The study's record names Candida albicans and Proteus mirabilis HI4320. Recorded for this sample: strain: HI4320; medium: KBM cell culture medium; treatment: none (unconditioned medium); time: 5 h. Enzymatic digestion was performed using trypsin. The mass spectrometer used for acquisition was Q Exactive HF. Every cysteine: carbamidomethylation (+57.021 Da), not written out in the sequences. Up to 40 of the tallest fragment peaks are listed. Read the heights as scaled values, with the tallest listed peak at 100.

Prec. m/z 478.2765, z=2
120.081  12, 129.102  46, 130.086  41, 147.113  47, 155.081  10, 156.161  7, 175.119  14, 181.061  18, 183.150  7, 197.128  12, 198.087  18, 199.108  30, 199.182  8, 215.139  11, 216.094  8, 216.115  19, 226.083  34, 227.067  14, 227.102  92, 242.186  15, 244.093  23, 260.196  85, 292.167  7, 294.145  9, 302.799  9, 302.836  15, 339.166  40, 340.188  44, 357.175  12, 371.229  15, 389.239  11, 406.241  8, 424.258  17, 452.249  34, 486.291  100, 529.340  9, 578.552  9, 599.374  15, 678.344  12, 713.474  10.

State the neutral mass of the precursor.
954.538 Da, i.e. (m/z − 1.00728) × 2.

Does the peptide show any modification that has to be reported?
No reportable modification.

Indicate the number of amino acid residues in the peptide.
It contains 8 residues.

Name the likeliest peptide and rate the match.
{"QDLLPELK": "99%"}

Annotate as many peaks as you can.
486.291 y(4)
227.102 int(PE)
260.196 y(2)
147.113 y(1)
129.102 y(1)-H2O
340.188 int(LPE)
130.086 y(1)-NH3
339.166 b(3)-H2O
226.083 b(2)-H2O
452.249 b(4)-H2O
199.108 int(PE-CO)
244.093 b(2)
242.186 y(2)-H2O
371.229 y(3)-H2O
599.374 y(5)
227.067 b(2)-NH3
678.344 b(6)-H2O
357.175 b(3)
389.239 y(3)

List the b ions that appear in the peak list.
b2 and b3.

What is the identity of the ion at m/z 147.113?
Peak at m/z 147.113, assigned y(1): the last residue (K), charge 1+.

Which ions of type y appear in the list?
y1, y2, y3, y4 and y5.

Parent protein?
Fumarate hydratase class II (fumC, B4EVY7, Proteus mirabilis), residues 158 to 165.